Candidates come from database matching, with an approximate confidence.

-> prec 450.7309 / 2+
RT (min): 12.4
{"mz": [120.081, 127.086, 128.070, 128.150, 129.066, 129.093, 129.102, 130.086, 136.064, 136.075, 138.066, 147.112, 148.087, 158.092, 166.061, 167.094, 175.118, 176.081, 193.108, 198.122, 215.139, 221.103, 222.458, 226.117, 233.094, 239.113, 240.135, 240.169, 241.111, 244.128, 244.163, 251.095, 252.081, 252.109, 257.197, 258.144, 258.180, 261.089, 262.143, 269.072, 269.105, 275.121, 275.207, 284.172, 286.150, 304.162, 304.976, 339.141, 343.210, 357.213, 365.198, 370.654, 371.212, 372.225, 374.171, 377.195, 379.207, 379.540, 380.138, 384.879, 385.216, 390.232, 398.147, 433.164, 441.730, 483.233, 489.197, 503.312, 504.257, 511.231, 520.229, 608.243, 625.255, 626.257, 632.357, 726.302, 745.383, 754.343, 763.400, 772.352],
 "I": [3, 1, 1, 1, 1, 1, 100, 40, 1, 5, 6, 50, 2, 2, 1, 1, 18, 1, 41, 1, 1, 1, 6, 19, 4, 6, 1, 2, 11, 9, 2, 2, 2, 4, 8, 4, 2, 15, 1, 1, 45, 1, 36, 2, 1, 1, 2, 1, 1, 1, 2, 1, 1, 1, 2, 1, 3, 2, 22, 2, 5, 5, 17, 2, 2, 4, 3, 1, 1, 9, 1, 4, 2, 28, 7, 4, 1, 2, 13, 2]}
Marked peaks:
147.112,y1
275.207,y2
390.232,y3
503.312,y4
632.357,y5
763.400,y6
269.105,b2
398.147,b3
511.231,b4
626.257,b5
754.343,b6
129.102,y1-H2O
130.086,y1-NH3
257.197,y2-H2O
258.180,y2-NH3
372.225,y3-H2O
745.383,y6-H2O
251.095,b2-H2O
380.138,b3-H2O
608.243,b5-H2O
241.111,a2
483.233,a4
441.730,prec-H2O^2+
233.094,internal ME-CO
244.128,internal DK
261.089,internal ME
357.213,internal IDK
374.171,internal MEI
489.197,internal MEID
Ranked matches:
  HMEIDKK, probability 0.99
Mods: none; Elemental formula: C38H65N11O12S; Calculated monoisotopic mass: 899.4535 Da; Matched intensity: 71%; Source protein: Zinc finger CCCH domain-containing protein 11A (Zc3h11a, Q6NZF1); Neutral mass: 899.447 Da

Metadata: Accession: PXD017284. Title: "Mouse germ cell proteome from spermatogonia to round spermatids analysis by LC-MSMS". The sample material stems from Mus musculus. The sample: material: male germ cells; fraction: fraction 1. The protease here was trypsin. Setup: Q Exactive HF, HCD.